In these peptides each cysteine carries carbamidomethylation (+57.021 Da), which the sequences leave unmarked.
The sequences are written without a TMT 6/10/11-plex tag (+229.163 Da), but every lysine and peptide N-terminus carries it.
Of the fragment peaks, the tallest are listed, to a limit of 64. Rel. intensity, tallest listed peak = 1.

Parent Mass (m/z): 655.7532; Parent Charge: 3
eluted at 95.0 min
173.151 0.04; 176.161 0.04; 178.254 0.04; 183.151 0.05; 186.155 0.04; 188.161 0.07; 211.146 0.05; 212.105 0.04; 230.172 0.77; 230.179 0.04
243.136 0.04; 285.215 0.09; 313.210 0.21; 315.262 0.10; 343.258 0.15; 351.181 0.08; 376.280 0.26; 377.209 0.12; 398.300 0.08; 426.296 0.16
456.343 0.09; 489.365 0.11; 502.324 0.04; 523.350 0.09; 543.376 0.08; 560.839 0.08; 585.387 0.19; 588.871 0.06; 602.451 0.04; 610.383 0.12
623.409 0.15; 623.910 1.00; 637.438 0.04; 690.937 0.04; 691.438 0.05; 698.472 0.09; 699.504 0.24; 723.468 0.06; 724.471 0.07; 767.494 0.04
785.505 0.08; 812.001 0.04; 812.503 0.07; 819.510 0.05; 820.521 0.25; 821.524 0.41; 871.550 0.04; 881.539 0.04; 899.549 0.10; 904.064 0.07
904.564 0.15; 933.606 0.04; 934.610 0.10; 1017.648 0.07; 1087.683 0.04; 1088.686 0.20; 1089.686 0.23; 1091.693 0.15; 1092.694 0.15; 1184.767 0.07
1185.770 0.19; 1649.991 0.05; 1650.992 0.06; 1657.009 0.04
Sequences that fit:
1. LLELSNPNRPLLK (99%)
Modified residues: only the fixed ones
Monoisotopic mass: 1964.2188 Da
Mass error: +9.6 ppm
Source protein: Metal dependent phosphohydrolase (Dhaf_4279, B8FUL4)
Location: 477-489
Neutral mass: 1964.238 Da
Order taken from the database: P7-R9
What each peak is: 376.280 = y1, 489.365 = y2, 602.451 = y3, 699.504 = y4, 690.937 = y10²⁺, 812.001 = y12²⁺, 343.258 = b1, 456.343 = b2, 585.387 = b3, 698.472 = b4, 785.505 = b5, 899.549 = b6, 767.494 = b5-H2O, 881.539 = b6-H2O, 315.262 = a1, 871.550 = a6, 230.172 = tag ion, 691.438 = y10²⁺ 13C, 812.503 = y12²⁺ 13C

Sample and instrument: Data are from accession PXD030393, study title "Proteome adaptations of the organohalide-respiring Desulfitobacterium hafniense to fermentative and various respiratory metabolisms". organism=Desulfitobacterium hafniense DCB-2. Sample details: strain: DCB-2; material: cells; extract: OFF-Gel peptide fraction; fraction: 12. The peptides come from proteins digested with trypsin. Recorded with HCD fragmentation (instrument: Orbitrap Fusion Lumos).